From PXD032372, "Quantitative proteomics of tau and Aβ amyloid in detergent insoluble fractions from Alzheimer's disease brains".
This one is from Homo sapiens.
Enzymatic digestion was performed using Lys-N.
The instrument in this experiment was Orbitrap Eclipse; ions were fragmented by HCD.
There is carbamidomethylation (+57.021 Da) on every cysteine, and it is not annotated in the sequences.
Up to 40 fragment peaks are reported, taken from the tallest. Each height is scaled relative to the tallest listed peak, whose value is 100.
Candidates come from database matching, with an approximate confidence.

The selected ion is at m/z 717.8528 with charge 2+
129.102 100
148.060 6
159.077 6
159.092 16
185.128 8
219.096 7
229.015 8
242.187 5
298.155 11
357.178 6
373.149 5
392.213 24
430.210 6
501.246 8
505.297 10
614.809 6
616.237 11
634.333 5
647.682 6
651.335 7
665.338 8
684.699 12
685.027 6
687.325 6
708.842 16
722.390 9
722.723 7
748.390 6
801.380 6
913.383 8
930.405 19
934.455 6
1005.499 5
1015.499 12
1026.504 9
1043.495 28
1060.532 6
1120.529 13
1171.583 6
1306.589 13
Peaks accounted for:
159.08  internal-GT
159.09  imm W
242.19  internal-LK
298.16  b_2-NH3
357.18  internal-NEL
373.15  internal-WDA
392.21  y_4
430.21  b_3
501.25  b_4
505.30  y_5
614.81  b_10^2
634.33  y_6
665.34  b_11^2
687.33  b_5
708.84  precursor-H2O^2
748.39  y_7
801.38  b_6
913.38  b_7-NH3
930.41  b_7
934.46  y_8
1005.50  y_9
1015.50  a_8
1043.50  b_8
1120.53  y_10
1171.58  b_9
1306.59  y_11
Leading candidate: KWDAWNELKGTS - very high
Formula: C65H95N17O20
Monoisotopic mass: 1433.6939 Da
Matched intensity: 57%
Backbone bonds with an ion: 11 of 11
Taxon: Homo sapiens
Measured neutral mass: 1433.691 Da
Residues the ladder does not order: none